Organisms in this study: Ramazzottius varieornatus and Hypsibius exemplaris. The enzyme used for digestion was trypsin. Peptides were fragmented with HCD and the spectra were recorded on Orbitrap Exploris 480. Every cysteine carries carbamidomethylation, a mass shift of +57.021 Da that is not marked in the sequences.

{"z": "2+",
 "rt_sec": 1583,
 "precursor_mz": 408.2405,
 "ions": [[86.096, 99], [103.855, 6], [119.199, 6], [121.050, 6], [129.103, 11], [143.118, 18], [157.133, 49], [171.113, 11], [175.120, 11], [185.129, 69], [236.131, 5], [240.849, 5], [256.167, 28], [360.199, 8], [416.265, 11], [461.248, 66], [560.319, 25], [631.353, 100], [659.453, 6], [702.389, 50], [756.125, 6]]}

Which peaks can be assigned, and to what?
175.120 is y_1 | 360.199 is y_3 | 461.248 is y_4 | 560.319 is y_5 | 631.353 is y_6 | 702.389 is y_7 | 185.129 is b_2 | 256.167 is b_3 | 157.133 is a_2 | 143.118 is int AV-CO | 171.113 is int AV | 86.096 is immonium L/I

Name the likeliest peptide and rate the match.
LAAVTANR
Match confidence: 0.99
Also possible: n/a

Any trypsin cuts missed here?
No missed sites.

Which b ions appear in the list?
b2 and b3.

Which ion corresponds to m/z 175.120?
Ion y_1 is the peak at m/z 175.120: the last residue (R), charge 1+.